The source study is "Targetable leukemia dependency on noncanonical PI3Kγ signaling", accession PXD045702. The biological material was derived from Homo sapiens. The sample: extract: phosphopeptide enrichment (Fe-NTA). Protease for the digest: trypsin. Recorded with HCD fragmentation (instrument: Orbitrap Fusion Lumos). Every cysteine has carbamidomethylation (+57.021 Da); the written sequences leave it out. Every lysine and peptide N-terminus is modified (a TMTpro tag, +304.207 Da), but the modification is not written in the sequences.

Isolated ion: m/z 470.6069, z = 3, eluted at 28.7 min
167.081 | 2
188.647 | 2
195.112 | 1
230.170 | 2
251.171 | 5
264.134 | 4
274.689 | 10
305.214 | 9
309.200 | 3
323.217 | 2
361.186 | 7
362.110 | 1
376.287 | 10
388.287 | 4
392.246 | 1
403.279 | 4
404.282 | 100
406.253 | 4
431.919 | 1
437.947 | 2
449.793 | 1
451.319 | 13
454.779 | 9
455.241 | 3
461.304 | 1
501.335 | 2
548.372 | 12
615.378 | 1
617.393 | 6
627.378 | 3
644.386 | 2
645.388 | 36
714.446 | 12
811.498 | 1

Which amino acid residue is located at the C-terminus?
Lysine (K)

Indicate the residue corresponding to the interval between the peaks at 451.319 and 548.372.
The peaks are 97.053 apart, matching proline (P) with residue mass 97.053.

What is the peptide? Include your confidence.
- VPPPS[Phospho]PK (confidence 0.99)

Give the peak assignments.
195.112 (int PP), 274.689 (y2²⁺), 305.214 (cleaved tag), 309.200 (y3-H3PO4²⁺), 362.110 (int PPS[Phospho]), 376.287 (a1), 404.282 (b1), 406.253 (y5-H3PO4²⁺), 437.947 (p-H3PO4³⁺), 451.319 (y1), 454.779 (y6-H3PO4²⁺), 455.241 (y5²⁺), 501.335 (b2), 548.372 (y2), 617.393 (y3-H3PO4), 714.446 (y4-H3PO4), 811.498 (y5-H3PO4)